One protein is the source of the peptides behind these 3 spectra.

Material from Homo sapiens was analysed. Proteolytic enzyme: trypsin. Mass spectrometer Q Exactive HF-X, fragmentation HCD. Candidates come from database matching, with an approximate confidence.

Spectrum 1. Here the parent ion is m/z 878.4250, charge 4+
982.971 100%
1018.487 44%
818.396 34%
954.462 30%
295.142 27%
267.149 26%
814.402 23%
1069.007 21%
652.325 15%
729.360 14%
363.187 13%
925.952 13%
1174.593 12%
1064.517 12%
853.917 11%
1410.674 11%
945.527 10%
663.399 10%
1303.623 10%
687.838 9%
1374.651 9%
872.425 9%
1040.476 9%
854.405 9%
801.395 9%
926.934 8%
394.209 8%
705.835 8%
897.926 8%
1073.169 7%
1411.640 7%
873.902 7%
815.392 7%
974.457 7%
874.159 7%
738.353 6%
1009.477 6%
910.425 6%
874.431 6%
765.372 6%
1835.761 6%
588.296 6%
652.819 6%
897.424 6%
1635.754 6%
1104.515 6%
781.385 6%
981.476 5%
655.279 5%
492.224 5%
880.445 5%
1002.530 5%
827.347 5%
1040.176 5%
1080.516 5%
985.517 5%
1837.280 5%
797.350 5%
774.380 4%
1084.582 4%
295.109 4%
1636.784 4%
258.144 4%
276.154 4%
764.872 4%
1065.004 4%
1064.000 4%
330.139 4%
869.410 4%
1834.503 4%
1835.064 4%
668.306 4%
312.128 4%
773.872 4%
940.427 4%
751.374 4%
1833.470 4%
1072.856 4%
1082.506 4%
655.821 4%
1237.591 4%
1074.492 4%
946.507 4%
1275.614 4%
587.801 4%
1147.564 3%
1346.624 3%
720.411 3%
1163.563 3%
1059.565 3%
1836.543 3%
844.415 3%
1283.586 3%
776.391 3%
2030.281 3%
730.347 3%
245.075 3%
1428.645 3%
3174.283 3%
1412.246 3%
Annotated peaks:
276.154 → y2
363.187 → y3
492.224 → y4
655.279 → y5
1410.674 → y11
705.835 → y11 2+
818.396 → y13 2+
853.917 → y14 2+
897.424 → y15 2+
925.952 → y16 2+
954.462 → y17 2+
982.971 → y18 2+
1018.487 → y19 2+
1069.007 → y20 2+
1104.515 → y21 2+
1283.586 → y25 2+
1072.856 → y32 3+
295.142 → b2
394.209 → b3
663.399 → b5
720.411 → b6
945.527 → b9
1002.530 → b10
1059.565 → b11
1174.593 → b12
587.801 → b12 2+
1303.623 → b13
652.325 → b13 2+
1374.651 → b14
687.838 → b14 2+
738.353 → b15 2+
773.872 → b16 2+
258.144 → y2-H2O
974.457 → y18-NH3 2+
1009.477 → y19-H2O 2+
985.517 → b10-NH3
729.360 → b15-H2O 2+
764.872 → b16-H2O 2+
765.372 → b16-NH3 2+
267.149 → a2
874.159 → p-NH3 4+
245.075 → DE internal
774.380 → b16 2+ iso1
897.926 → y15 2+ iso1
Sequence: FFVLRGPGAGGDEATAGGGSAPQPPRLEYYESEK (confidence 99%)

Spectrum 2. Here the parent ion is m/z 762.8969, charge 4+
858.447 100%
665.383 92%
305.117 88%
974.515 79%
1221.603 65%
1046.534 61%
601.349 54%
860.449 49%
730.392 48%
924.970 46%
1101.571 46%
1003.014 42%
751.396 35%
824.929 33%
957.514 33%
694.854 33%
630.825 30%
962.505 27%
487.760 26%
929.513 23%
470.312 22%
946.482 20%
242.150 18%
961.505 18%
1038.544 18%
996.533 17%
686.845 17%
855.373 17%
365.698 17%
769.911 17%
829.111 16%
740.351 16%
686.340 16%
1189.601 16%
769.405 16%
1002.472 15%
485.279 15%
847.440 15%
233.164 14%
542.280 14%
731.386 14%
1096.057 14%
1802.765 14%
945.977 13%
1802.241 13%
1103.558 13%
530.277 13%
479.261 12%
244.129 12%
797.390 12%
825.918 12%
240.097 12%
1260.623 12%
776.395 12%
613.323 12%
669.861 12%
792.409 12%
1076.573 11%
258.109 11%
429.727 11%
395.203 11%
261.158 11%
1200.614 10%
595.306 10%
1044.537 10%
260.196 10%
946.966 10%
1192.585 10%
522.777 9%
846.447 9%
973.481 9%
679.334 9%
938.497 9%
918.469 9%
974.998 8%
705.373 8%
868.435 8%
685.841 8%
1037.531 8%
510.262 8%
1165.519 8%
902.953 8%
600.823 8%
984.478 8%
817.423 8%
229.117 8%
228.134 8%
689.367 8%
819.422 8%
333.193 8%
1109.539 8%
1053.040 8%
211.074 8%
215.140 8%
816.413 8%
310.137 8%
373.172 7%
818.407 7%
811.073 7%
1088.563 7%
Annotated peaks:
665.383 → y6
333.193 → y6 2+
974.515 → y9
487.760 → y9 2+
1189.601 → y11
595.306 → y11 2+
630.825 → y12 2+
694.854 → y13 2+
751.396 → y14 2+
824.929 → y15 2+
860.449 → y16 2+
924.970 → y17 2+
1003.014 → y19 2+
1046.534 → y20 2+
1096.057 → y21 2+
470.312 → b4
601.349 → b5
730.392 → b6
365.698 → b6 2+
858.447 → b7
429.727 → b7 2+
957.514 → b8
479.261 → b8 2+
522.777 → b9 2+
1101.571 → b10
600.823 → b11 2+
1192.585 → b22 2+
685.841 → y13-H2O 2+
686.340 → y13-NH3 2+
816.413 → y15-NH3 2+
1037.531 → y20-H2O 2+
542.280 → b10-H2O 2+
228.134 → QV internal
229.117 → VE internal
233.164 → FL-CO internal
240.097 → EQ-H2O internal
242.150 → LQ internal
244.129 → VSG internal
258.109 → EQ internal
261.158 → FL internal
310.137 → PPD internal
373.172 → SGVE internal
686.845 → y13-NH3 2+ iso1
Sequence: RLSLMEQVSGVEAFLQASQPPDPHRGAK (confidence 99%)

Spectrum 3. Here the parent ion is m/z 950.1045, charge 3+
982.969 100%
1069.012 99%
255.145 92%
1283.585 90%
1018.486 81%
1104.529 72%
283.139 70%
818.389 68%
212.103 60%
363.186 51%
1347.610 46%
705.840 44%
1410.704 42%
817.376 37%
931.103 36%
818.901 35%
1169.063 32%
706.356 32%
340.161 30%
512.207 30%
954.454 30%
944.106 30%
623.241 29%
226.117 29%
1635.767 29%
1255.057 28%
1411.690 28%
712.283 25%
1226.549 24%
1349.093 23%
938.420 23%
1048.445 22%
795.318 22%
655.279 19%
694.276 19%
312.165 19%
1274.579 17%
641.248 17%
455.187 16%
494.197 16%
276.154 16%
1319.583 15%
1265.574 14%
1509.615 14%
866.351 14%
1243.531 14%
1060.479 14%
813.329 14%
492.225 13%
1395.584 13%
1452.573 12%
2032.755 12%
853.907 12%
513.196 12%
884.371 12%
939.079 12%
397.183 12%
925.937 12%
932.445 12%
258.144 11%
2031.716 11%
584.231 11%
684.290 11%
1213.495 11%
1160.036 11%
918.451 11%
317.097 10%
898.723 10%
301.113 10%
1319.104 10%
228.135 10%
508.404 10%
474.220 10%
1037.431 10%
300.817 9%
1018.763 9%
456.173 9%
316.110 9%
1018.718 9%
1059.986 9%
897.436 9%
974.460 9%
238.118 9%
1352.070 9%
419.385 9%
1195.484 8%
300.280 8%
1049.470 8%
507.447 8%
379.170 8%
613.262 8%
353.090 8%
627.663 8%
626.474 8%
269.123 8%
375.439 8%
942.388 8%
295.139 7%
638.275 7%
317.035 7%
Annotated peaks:
276.154 → y2
363.186 → y3
492.225 → y4
1060.479 → y8
1410.704 → y11
705.840 → y11 2+
818.389 → y13 2+
853.907 → y14 2+
897.436 → y15 2+
925.937 → y16 2+
954.454 → y17 2+
982.969 → y18 2+
1018.486 → y19 2+
1069.012 → y20 2+
1104.529 → y21 2+
1169.063 → y22 2+
1226.549 → y23 2+
1255.057 → y24 2+
1283.585 → y25 2+
1319.104 → y26 2+
1347.610 → y27 2+
212.103 → b3
283.139 → b4
340.161 → b5
397.183 → b6
512.207 → b7
641.248 → b8
712.283 → b9
813.329 → b10
884.371 → b11
1213.495 → b16
258.144 → y2-H2O
474.220 → y4-H2O
974.460 → y18-NH3 2+
1160.036 → y22-H2O 2+
1274.579 → y25-H2O 2+
379.170 → b6-H2O
494.197 → b7-H2O
623.241 → b8-H2O
694.276 → b9-H2O
795.318 → b10-H2O
866.351 → b11-H2O
1037.431 → b14-H2O
1195.484 → b16-H2O
255.145 → a4
312.165 → a5
684.290 → a9
944.106 → p-H2O 3+
226.117 → PQ internal
301.113 → AGGD internal
316.110 → DEA internal
455.187 → PGAGGD internal
456.173 → EYY internal
Sequence: GPGAGGDEATAGGGSAPQPPRLEYYESEK (confidence 98%)

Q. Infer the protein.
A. Insulin receptor substrate 2 (IRS2, Q9Y4H2).

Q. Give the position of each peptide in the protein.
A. FFVLRGPGAGGDEATAGGGSAPQPPRLEYYESEK (47-80), GPGAGGDEATAGGGSAPQPPRLEYYESEK (52-80), RLSLMEQVSGVEAFLQASQPPDPHRGAK (1107-1134).

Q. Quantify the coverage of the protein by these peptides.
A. 62 of 1338 residues covered (5%).